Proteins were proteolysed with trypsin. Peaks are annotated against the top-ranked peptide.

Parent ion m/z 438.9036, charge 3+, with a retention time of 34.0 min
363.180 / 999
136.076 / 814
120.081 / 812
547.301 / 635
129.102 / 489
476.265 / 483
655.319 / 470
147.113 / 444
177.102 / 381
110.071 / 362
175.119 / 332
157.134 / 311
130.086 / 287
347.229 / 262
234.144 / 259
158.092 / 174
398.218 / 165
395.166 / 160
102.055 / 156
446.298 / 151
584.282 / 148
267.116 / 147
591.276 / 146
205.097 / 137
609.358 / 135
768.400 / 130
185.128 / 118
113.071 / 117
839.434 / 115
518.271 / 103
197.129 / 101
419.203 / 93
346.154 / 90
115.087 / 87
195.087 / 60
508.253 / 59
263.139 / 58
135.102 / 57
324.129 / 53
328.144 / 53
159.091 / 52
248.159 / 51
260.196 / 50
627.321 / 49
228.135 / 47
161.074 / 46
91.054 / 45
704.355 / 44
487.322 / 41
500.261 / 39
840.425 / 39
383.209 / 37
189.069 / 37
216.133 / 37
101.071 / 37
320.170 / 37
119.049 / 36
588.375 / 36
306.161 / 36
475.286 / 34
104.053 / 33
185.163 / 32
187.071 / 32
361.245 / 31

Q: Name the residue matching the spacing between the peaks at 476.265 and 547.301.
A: The difference is 71.036, which corresponds to alanine (A), residue mass 71.037.

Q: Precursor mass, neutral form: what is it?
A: Multiplying (m/z − 1.00728) by 3 gives a neutral mass of 1313.689 Da.

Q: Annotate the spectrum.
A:
m/z 175.119: y1 +R
m/z 306.161: y2 +M
m/z 363.180: y3 +G
m/z 476.265: y4 +I
m/z 547.301: y5 +A
m/z 398.218: b3 +FLH
m/z 584.282: b5 +GE
m/z 655.319: b6 +A
m/z 768.400: b7 +I
m/z 839.434: b8 +A
m/z 158.092: y1-NH3
m/z 346.154: y3-NH3
m/z 627.321: a6
m/z 157.134: internal AI-CO
m/z 161.074: internal GM-CO
m/z 185.128: internal AI
m/z 187.071: internal GE
m/z 189.069: internal GM
m/z 195.087: internal HG
m/z 324.129: internal HGE
m/z 395.166: internal HGEA
m/z 102.055: imm. E
m/z 104.053: imm. M
m/z 110.071: imm. H
m/z 120.081: imm. F

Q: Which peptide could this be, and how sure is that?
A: FLHGEAIAIGMR
Confidence in the match: 0.99

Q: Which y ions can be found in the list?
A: y1, y2, y3, y4 and y5.

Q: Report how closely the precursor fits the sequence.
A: Referenced to the computed m/z of 438.9044, the error is -1.9 ppm.

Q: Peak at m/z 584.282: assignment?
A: m/z 584.282: b5, the first 5 residues (FLHGE), charge 1+.

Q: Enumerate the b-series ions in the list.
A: b3, b5, b6, b7 and b8.